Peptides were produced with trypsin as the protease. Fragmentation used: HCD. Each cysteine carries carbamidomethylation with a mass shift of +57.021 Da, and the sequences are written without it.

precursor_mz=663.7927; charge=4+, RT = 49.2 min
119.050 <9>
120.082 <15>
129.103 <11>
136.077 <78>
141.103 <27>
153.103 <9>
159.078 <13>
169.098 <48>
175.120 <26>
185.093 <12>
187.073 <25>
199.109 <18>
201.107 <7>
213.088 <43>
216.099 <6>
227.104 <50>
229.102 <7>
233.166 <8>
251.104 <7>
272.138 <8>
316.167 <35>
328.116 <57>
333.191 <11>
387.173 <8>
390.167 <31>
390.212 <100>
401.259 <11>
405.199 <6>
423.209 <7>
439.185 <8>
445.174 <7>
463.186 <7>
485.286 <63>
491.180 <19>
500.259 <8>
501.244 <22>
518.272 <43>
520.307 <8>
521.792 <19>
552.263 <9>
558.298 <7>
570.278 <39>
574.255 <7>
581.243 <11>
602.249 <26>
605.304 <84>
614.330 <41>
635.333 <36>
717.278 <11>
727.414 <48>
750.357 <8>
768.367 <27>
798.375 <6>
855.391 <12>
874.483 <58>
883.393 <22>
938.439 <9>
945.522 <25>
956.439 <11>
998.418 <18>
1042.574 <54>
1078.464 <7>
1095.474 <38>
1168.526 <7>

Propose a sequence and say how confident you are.
KYMFPMGTPDPEYPDDYSQGGTR
Conf.: very strong

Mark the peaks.
imm F	120.08
imm Y	136.08
int(GT)	159.08
y1	175.12
int(PD-CO)	185.09
int(TP)	199.11
int(PM-CO)	201.11
int(PD)	213.09
int(SQ)	216.10
int(PE)	227.10
int(PM)	229.10
int(YS)	251.10
y3-NH3	316.17
int(PDD)	328.12
y3	333.19
int(PMGT)	387.17
int(PEY)	390.17
y4	390.21
b3-H2O	405.20
b3	423.21
int(PDPE)	439.19
int(YPDD)	491.18
y5-H2O	500.26
y5-NH3	501.24
y5	518.27
b4-H2O	552.26
b4	570.28
int(PDPEY)	602.25
y6	605.30
int(PEYPDD)	717.28
y7-H2O	750.36
y7	768.37
b6	798.38
b7	855.39
y8	883.39
b8-H2O	938.44
b8	956.44
y9	998.42
y10-NH3	1078.46
y10	1095.47
b10	1168.53

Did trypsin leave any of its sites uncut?
Yes: after K1 (1 in all).

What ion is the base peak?
At m/z 390.212 the ion is y4, which denotes the last 4 residues (GGTR), charge 1+.

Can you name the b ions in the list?
b3, b4, b6, b7, b8 and b10.

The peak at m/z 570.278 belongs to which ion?
The peak at m/z 570.278 belongs to b4, i.e. the first 4 residues (KYMF), charge 1+.